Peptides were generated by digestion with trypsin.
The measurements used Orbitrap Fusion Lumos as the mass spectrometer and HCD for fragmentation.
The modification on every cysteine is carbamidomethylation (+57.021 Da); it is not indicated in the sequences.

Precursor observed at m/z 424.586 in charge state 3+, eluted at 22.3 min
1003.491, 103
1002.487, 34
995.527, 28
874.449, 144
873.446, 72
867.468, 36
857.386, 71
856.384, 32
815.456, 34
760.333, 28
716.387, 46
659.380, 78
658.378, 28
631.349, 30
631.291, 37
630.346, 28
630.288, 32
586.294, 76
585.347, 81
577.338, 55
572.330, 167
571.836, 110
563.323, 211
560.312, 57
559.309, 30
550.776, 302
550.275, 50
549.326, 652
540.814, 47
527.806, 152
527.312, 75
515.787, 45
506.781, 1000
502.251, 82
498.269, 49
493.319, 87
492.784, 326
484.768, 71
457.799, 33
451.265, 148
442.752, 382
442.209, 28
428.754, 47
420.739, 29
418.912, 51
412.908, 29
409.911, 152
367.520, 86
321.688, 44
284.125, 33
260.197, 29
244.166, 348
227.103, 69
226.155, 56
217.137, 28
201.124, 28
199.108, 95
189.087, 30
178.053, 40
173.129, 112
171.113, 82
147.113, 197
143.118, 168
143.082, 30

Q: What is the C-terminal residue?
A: Lysine (K)

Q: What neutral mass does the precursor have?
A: 1270.736 Da, calculated as (m/z − 1.00728) × 3.

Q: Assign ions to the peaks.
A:
147.11 y(1)
173.13 a(2)
201.12 b(2)
260.20 y(2)
321.69 b(5)++
418.91 prec-NH3+++
442.75 b(7)++
498.27 b(8)-NH3++
506.78 b(8)++
527.31 y(8)-H2O++
527.81 y(8)-NH3++
563.32 b(9)++
577.34 y(9)-NH3++
867.47 b(7)-NH3
995.53 b(8)-NH3

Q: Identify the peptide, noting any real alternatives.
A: TVRERLEQIK (confidence 99%)
Likely also present: VAPEGWKEEPK/3 at m/z 423.89, with b(2) 171.11, y(2) 244.17, y(4) 502.25, y(5) 630.35, y(7) 873.45, y(8) 1002.49